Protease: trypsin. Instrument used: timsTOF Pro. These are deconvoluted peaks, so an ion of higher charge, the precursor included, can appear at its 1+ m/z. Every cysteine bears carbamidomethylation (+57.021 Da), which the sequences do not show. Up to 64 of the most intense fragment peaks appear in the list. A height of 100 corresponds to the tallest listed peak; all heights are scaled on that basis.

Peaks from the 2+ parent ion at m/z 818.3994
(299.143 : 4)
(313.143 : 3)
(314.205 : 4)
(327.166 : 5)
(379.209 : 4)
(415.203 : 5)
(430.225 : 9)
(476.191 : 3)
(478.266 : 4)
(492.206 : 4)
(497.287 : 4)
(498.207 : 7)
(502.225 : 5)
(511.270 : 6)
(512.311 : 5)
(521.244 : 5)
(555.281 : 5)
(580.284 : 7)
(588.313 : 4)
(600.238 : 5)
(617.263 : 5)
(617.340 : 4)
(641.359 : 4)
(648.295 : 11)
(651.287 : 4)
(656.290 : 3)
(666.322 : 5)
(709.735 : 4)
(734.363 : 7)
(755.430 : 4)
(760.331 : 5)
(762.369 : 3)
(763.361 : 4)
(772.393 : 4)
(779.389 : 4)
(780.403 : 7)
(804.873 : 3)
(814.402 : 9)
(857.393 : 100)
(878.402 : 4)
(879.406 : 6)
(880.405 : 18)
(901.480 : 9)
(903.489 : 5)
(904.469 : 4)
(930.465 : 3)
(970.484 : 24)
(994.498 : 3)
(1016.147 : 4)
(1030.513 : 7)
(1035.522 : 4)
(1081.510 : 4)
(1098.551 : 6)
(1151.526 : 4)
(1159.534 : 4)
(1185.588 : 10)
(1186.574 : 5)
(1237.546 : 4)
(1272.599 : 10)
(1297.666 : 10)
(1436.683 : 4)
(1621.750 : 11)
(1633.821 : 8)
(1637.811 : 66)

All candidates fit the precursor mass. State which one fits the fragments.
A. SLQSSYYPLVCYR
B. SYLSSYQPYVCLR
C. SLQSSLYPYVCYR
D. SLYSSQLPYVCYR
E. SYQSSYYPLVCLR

Best fit: D

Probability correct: 99%
Interpreted peaks:
y3: 498.21
b6-18: 648.30
b6: 666.32
y5: 760.33
b7-17: 762.37
b7: 779.39
y6: 857.39
y7: 970.48
y8-17: 1081.51
y8: 1098.55
y9: 1185.59
y10: 1272.60